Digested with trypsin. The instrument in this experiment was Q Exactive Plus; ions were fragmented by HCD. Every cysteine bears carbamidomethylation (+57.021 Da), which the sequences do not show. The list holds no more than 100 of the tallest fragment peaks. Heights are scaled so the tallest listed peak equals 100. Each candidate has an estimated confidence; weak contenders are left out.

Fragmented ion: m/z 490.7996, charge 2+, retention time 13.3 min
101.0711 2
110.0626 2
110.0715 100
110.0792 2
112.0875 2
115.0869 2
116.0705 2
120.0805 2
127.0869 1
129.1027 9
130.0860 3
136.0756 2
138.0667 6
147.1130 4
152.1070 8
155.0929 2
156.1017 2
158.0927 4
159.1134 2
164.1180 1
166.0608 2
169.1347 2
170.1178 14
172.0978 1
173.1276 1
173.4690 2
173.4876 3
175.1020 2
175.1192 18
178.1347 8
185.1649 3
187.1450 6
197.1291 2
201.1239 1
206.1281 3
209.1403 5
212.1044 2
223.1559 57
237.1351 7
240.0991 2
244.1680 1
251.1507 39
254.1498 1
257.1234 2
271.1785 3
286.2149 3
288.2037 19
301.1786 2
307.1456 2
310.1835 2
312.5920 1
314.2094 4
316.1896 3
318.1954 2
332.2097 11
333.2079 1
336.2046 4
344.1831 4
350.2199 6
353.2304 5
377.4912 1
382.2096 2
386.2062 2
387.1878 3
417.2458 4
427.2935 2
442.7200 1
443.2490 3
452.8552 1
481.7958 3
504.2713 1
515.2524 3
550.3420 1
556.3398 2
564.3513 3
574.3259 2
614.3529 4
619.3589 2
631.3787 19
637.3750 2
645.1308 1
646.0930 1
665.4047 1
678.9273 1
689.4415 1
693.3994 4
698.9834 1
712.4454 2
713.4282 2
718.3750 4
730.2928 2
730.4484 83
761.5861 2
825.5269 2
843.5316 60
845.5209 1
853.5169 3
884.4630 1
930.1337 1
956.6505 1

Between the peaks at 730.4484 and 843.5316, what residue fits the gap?
The gap equals 113.0832 and corresponds to leucine or isoleucine (L/I), which has a residue mass of 113.0841.

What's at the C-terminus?
R (arginine).

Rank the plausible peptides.
HLVK(+86.04)ELR
ID confidence: 90%

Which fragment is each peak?
- y1, 175.12
- y2, 288.20
- y3, 417.25
- y4, 631.38
- y4^2, 316.19
- y5, 730.45
- y6, 843.53
- b2, 251.15
- b3, 350.22
- b4, 564.35
- b5, 693.40
- y1-NH3, 158.09
- y2-NH3, 271.18
- y4-NH3, 614.35
- y6-H2O, 825.53
- b3-H2O, 332.21
- a2, 223.16
- precursor-H2O^2, 481.80
- internal VK(+86.04)-CO, 286.21
- internal VK(+86.04), 314.21
- internal K(+86.04)E, 344.18
- internal LVK(+86.04), 427.29
- internal VK(+86.04)E, 443.25
- immonium H, 110.07
- immonium R-NH3, 112.09

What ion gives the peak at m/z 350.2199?
Ion: b3. m/z: 350.2199. Corresponds to the first 3 residues (HLV), charge 1+.

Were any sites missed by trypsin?
The peptide contains none.

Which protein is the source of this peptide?
Proton-coupled zinc antiporter SLC30A1 (Slc30a1, Q60738), residues 350 to 356.

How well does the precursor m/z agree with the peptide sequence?
A theoretical m/z of 490.7980 puts the error at +3.2 ppm.